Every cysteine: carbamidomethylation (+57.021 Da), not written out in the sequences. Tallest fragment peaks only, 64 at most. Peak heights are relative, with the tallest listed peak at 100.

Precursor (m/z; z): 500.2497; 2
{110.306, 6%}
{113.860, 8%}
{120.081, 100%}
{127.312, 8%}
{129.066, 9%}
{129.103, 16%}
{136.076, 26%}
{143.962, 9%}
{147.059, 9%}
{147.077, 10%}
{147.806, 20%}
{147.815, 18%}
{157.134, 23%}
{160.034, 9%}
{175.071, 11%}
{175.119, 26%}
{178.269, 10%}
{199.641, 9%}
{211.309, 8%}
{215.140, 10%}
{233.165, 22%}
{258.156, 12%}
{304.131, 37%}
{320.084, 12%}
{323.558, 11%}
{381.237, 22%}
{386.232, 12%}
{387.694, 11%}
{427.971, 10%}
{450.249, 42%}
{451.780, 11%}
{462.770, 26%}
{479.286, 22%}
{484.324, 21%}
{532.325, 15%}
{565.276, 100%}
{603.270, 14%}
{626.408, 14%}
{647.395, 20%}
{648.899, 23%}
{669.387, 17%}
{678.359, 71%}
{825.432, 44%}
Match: SSFLDFQR, probability 98%
Chemical formula: C45H66N12O14; Share of listed intensity explained: 47%; Protein: Lebercilin (LCA5, Q86VQ0); Protein's organism: Homo sapiens; Observed mass: 998.485 Da; Order not shown by the fragments: F6-Q7
Peak labels:
120.081	Imm-F
147.077	a2
175.071	b2
175.119	y1
304.131	b3-H2O
450.249	y3
565.276	y4
678.359	y5
825.432	y6

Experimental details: The sample originates from Homo sapiens. Sample conditions: strain: RPMI8226; material: myeloma cell line immunoprecipitate; genotype: transfected with HA-EZH2 plasmid; treatment: anti-HA immunoprecipitation (bait HA-EZH2); extract: anti-HA immunoprecipitate, SDS-PAGE gel band, trypsin digest. Protease for the digest: trypsin. Instrument used: LTQ Orbitrap. Fragmentation used: HCD.